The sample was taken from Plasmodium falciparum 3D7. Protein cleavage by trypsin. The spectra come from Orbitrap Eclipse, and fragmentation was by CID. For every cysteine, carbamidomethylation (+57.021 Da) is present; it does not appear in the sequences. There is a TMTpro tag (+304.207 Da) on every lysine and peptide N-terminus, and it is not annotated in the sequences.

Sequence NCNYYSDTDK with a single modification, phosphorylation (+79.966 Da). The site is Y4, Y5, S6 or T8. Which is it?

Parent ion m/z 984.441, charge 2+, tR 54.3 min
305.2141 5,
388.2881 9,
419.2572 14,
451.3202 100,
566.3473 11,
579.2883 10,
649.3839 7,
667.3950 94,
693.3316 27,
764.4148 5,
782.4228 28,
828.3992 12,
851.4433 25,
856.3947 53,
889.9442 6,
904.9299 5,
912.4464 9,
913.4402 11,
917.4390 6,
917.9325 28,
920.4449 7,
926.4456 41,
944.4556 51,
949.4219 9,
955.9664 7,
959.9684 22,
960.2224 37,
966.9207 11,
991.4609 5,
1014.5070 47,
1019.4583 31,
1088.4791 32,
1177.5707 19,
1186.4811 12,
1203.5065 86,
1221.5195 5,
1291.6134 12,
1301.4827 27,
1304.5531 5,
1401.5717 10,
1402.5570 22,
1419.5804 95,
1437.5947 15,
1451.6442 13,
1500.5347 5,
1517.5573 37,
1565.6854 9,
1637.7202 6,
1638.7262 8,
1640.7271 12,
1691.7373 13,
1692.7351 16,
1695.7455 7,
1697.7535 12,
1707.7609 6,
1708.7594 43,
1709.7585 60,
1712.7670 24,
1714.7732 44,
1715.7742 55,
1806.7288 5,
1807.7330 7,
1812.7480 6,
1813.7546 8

Localized to S6: NCNYYS[Phospho]DTDK. The assignment to S6 agrees with y5+ at 949.4219 and b5+ at 1019.4583, while the assignment to Y5 does not. Fits S6, not Y4: b4+ at 856.3947, y5+ at 949.4219 and b5+ at 1019.4583. What is seen for y3+ at 667.3950, y4+ at 782.4228 and b7+ at 1301.4827 fits S6 and does not fit T8.

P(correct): 99%
Annotated peaks: {"y1+ +K": 451.3202, "y2+ +D": 566.3473, "y3+ +T": 667.3950, "y4+ +D": 782.4228, "y5+ +S[Phospho]": 949.4219, "b1+ +N": 419.2572, "b2+ +C": 579.2883, "b3+ +N": 693.3316, "b4+ +Y": 856.3947, "b5+ +Y": 1019.4583, "b7+ +S[Phospho]D": 1301.4827, "b9+ +TD": 1517.5573, "y3-H2O+": 649.3839, "y4-H2O+": 764.4148, "y5-H3PO4+": 851.4433, "y6-H3PO4+": 1014.5070, "y7-H3PO4+": 1177.5707, "y8-H3PO4+": 1291.6134, "y9-H3PO4+": 1451.6442, "b6-H3PO4+": 1088.4791, "b7-H3PO4+": 1203.5065, "b8-H3PO4+": 1304.5531, "b9-H3PO4+": 1419.5804, "b9-NH3+": 1500.5347, "a4+": 828.3992, "a5+": 991.4609, "tag ion": 305.2141}